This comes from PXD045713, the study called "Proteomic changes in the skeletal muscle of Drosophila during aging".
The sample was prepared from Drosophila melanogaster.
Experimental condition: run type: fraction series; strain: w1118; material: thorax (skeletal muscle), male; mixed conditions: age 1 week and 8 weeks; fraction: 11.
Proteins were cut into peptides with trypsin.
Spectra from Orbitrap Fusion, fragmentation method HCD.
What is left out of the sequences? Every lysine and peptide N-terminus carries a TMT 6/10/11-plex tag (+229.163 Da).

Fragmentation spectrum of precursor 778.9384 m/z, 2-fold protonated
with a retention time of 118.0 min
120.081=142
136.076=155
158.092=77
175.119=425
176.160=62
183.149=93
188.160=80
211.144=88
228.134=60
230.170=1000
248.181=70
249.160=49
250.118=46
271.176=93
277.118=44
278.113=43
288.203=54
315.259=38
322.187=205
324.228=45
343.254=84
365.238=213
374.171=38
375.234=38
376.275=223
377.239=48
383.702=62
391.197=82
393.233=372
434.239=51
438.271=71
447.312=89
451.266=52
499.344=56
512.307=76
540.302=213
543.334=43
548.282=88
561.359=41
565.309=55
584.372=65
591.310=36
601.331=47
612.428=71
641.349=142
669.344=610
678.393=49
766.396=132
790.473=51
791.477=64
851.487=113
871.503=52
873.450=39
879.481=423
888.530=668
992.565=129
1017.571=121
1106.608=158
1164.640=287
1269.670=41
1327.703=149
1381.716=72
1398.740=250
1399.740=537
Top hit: YFEPIINYLR - 99%
PTMs: only the fixed ones; Matched intensity: 73%; Observed mass: 1555.862 Da
Peaks accounted for:
120.081=142 "imm. F"
136.076=155 "imm. Y"
158.092=77 "y1-NH3"
175.119=425 "y1"
176.160=62 "?"
183.149=93 "PI-CO internal"
188.160=80 "?"
211.144=88 "PI internal"
228.134=60 "IN internal"
230.170=1000 "tag ion"
248.181=70 "?"
249.160=49 "?"
250.118=46 "NY-CO internal"
271.176=93 "y2-NH3"
277.118=44 "FE internal"
278.113=43 "NY internal"
288.203=54 "y2"
315.259=38 "?"
322.187=205 "?"
324.228=45 "PII internal"
343.254=84 "?"
365.238=213 "a1"
374.171=38 "FEP internal"
375.234=38 "?"
376.275=223 "?"
377.239=48 "?"
383.702=62 "?"
391.197=82 "INY internal"
393.233=372 "b1"
434.239=51 "y3-NH3"
438.271=71 "PIIN internal"
447.312=89 "?"
451.266=52 "y3"
499.344=56 "?"
512.307=76 "a2"
540.302=213 "b2"
543.334=43 "?"
548.282=88 "y4-NH3"
561.359=41 "?"
565.309=55 "y4"
584.372=65 "?"
591.310=36 "?"
601.331=47 "PIINY internal"
612.428=71 "?"
641.349=142 "a3"
669.344=610 "b3"
678.393=49 "y5"
766.396=132 "b4"
790.473=51 "?"
791.477=64 "y6"
851.487=113 "a5"
871.503=52 "y7-NH3"
873.450=39 "?"
879.481=423 "b5"
888.530=668 "y7"
992.565=129 "b6"
1017.571=121 "y8"
1106.608=158 "b7"
1164.640=287 "y9"
1269.670=41 "b8"
1327.703=149 "?"
1381.716=72 "?"
1398.740=250 "?"
1399.740=537 "?"